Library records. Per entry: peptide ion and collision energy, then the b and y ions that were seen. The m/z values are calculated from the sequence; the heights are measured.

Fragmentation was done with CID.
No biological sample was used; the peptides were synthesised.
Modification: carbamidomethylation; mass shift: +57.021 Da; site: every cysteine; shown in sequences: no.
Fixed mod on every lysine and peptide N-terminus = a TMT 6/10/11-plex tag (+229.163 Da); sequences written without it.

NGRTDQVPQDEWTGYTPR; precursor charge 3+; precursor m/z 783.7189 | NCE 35
<peak mz="272.1717" i="3"/> "y2",<peak mz="279.1715" i="3"/> "b3++",<peak mz="329.6953" i="4"/> "b4++",<peak mz="344.2131" i="2"/> "b1"
<peak mz="373.2194" i="2"/> "y3",<peak mz="387.2088" i="61"/> "b5++",<peak mz="401.2346" i="2"/> "b2",<peak mz="451.2381" i="22"/> "b6++"
<peak mz="500.7723" i="12"/> "b7++",<peak mz="536.2827" i="2"/> "y4",<peak mz="549.2987" i="5"/> "b8++",<peak mz="557.3357" i="2"/> "b3"
<peak mz="593.3042" i="9"/> "y5",<peak mz="613.3279" i="10"/> "b9++",<peak mz="626.7833" i="1"/> "y10++",<peak mz="658.3834" i="3"/> "b4"
<peak mz="670.8414" i="100"/> "b10++",<peak mz="675.3097" i="14"/> "y11++",<peak mz="694.3519" i="17"/> "y6",<peak mz="724.8439" i="1"/> "y12++"
<peak mz="735.3627" i="22"/> "b11++",<peak mz="773.4103" i="8"/> "b5",<peak mz="828.4024" i="7"/> "b12++",<peak mz="878.9262" i="4"/> "b13++"
<peak mz="880.4312" i="16"/> "y7",<peak mz="901.4689" i="8"/> "b6",<peak mz="907.4370" i="9"/> "b14++",<peak mz="974.9610" i="6"/> "y16++"
<peak mz="988.9686" i="4"/> "b15++",<peak mz="1000.5374" i="19"/> "b7",<peak mz="1003.4717" i="6"/> "y17++",<peak mz="1009.4738" i="43"/> "y8"
<peak mz="1039.4924" i="6"/> "b16++",<peak mz="1088.0188" i="7"/> "b17++",<peak mz="1097.5901" i="17"/> "b8",<peak mz="1124.5007" i="10"/> "y9"
<peak mz="1252.5593" i="3"/> "y10",<peak mz="1349.6121" i="20"/> "y11",<peak mz="1448.6804" i="2"/> "y12",<peak mz="1576.7390" i="10"/> "y13"

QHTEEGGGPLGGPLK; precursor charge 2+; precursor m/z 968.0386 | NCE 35
<peak mz="358.2288" i="27"/> "b1",<peak mz="376.2757" i="55"/> "y1",<peak mz="489.3598" i="4"/> "y2",<peak mz="495.2877" i="26"/> "b2"
<peak mz="513.2461" i="3"/> "b8++",<peak mz="561.7725" i="1"/> "b9++",<peak mz="586.4125" i="50"/> "y3",<peak mz="596.3354" i="18"/> "b3"
<peak mz="605.8533" i="2"/> "y11++",<peak mz="618.3145" i="2"/> "b10++",<peak mz="643.4340" i="57"/> "y4",<peak mz="675.3360" i="5"/> "b12++"
<peak mz="700.4555" i="100"/> "y5",<peak mz="720.8984" i="2"/> "y13++",<peak mz="723.8624" i="2"/> "b13++",<peak mz="725.3780" i="55"/> "b4"
<peak mz="780.4044" i="17"/> "b14++",<peak mz="789.4279" i="35"/> "y14++",<peak mz="813.5396" i="11"/> "y6",<peak mz="854.4205" i="88"/> "b5"
<peak mz="910.5923" i="57"/> "y7",<peak mz="911.4420" i="47"/> "b6",<peak mz="968.4635" i="1"/> "b7",<peak mz="1024.6353" i="32"/> "y9"
<peak mz="1025.4850" i="58"/> "b8",<peak mz="1081.6567" i="100"/> "y10",<peak mz="1122.5377" i="4"/> "b9",<peak mz="1210.6993" i="46"/> "y11"
<peak mz="1235.6218" i="55"/> "b10",<peak mz="1292.6432" i="35"/> "b11",<peak mz="1339.7419" i="34"/> "y12",<peak mz="1349.6647" i="42"/> "b12"
<peak mz="1440.7896" i="43"/> "y13",<peak mz="1446.7175" i="2"/> "b13",<peak mz="1559.8015" i="55"/> "b14",<peak mz="1577.8485" i="45"/> "y14"

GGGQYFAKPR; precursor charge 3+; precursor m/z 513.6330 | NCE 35
<peak mz="175.1190" i="2"/> "y1",<peak mz="272.1717" i="7"/> "y2",<peak mz="287.1917" i="1"/> "b1",<peak mz="315.2184" i="1"/> "y3++"
<peak mz="344.2131" i="1"/> "b2",<peak mz="350.7370" i="4"/> "y4++",<peak mz="401.2346" i="3"/> "b3",<peak mz="424.2712" i="3"/> "y5++"
<peak mz="505.8029" i="4"/> "y6++",<peak mz="529.2932" i="13"/> "b4",<peak mz="569.8322" i="3"/> "y7++",<peak mz="598.3429" i="2"/> "y8++"
<peak mz="626.8536" i="5"/> "y9++",<peak mz="629.4296" i="2"/> "y3",<peak mz="634.3636" i="33"/> "b8++",<peak mz="682.8900" i="10"/> "b9++"
<peak mz="692.3565" i="100"/> "b5",<peak mz="700.4667" i="5"/> "y4",<peak mz="839.4249" i="2"/> "b6",<peak mz="847.5352" i="3"/> "y5"
<peak mz="910.4620" i="2"/> "b7"

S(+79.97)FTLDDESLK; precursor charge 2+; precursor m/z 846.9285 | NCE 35
<peak mz="376.2757" i="100"/> "y1",<peak mz="397.1686" i="12"/> "b1",<peak mz="468.2478" i="3"/> "y6++",<peak mz="489.3598" i="33"/> "y2"
<peak mz="524.7898" i="3"/> "y7++",<peak mz="544.2370" i="5"/> "b2",<peak mz="575.3137" i="3"/> "y8++",<peak mz="576.3918" i="37"/> "y3"
<peak mz="645.2847" i="69"/> "b3",<peak mz="648.8479" i="6"/> "y9++",<peak mz="705.4344" i="95"/> "y4",<peak mz="758.3687" i="57"/> "b4"
<peak mz="820.4614" i="100"/> "y5",<peak mz="873.3957" i="43"/> "b5",<peak mz="935.4883" i="41"/> "y6",<peak mz="988.4226" i="44"/> "b6"
<peak mz="1048.5724" i="21"/> "y7",<peak mz="1117.4652" i="17"/> "b7",<peak mz="1149.6200" i="20"/> "y8",<peak mz="1204.4972" i="7"/> "b8"
<peak mz="1296.6885" i="33"/> "y9",<peak mz="1317.5813" i="43"/> "b9"

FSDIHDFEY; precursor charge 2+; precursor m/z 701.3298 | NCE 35
<peak mz="377.2386" i="1"/> "b1",<peak mz="415.2239" i="5"/> "b5++",<peak mz="458.1922" i="1"/> "y3",<peak mz="472.7374" i="31"/> "b6++"
<peak mz="513.2142" i="1"/> "y8++",<peak mz="546.2716" i="24"/> "b7++",<peak mz="579.2976" i="24"/> "b3",<peak mz="610.7929" i="100"/> "b8++"
<peak mz="710.2780" i="2"/> "y5",<peak mz="823.3621" i="9"/> "y6",<peak mz="829.4406" i="9"/> "b5",<peak mz="944.4675" i="6"/> "b6"
<peak mz="1025.4210" i="1"/> "y8",<peak mz="1091.5359" i="1"/> "b7"

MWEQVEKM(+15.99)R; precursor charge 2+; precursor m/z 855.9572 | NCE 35
<peak mz="322.1544" i="4"/> "y2",<peak mz="361.2107" i="35"/> "b1",<peak mz="404.7310" i="5"/> "y4++",<peak mz="518.2946" i="14"/> "y6++"
<peak mz="547.2900" i="33"/> "b2",<peak mz="675.8555" i="30"/> "y8++",<peak mz="676.3326" i="89"/> "b3",<peak mz="679.4122" i="51"/> "y3"
<peak mz="695.3837" i="11"/> "b7++",<peak mz="768.9014" i="32"/> "b8++",<peak mz="804.3912" i="33"/> "b4",<peak mz="808.4548" i="18"/> "y4"
<peak mz="903.4596" i="21"/> "b5",<peak mz="907.5233" i="9"/> "y5",<peak mz="1032.5022" i="100"/> "b6",<peak mz="1035.5818" i="35"/> "y6"
<peak mz="1164.6244" i="18"/> "y7",<peak mz="1350.7037" i="32"/> "y8",<peak mz="1389.7601" i="12"/> "b7",<peak mz="1536.7955" i="21"/> "b8"